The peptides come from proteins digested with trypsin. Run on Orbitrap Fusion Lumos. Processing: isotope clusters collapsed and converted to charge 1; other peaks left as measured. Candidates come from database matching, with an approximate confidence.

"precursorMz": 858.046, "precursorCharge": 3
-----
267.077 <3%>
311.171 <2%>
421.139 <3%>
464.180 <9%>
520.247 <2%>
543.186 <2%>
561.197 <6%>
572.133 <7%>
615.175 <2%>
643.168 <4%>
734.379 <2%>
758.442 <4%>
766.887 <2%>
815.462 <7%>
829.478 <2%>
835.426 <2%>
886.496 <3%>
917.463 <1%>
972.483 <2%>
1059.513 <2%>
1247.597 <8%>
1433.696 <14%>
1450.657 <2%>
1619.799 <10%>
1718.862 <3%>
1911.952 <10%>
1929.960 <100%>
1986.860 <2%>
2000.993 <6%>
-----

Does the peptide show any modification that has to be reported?
Yes. To report: oxidation on M1 and trioxidation on C5.

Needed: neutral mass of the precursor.
Using (m/z − 1.00728) × 3, the mass is 2571.116 Da.

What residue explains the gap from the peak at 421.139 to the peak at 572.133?
gap=150.994; residue=cysteine (C) with trioxidation; residue mass=150.994

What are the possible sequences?
M[Oxidation]SGEC[Trioxidation]APNVSVSVSTSHTTISGGGSR
Match probability: 90%

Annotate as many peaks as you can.
1929.960 y20+, 1433.696 y15+, 1911.952 y20-H2O+, 1619.799 y17+, 1247.597 y13+, 572.133 b5+, 2000.993 y21+, 643.168 b6+, 421.139 b4+, 1718.862 y18+, 972.483 y10+, 520.247 y6+, 734.379 y8+, 766.887 y16++, 1059.513 y11+, 835.426 y9+, 311.171 int(PNV), 615.175 a6+

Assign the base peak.
The peak at m/z 1929.960 comes from y20+, that is, the last 20 residues (PNVSVSVSTSHTTISGGGSR), charge 1+.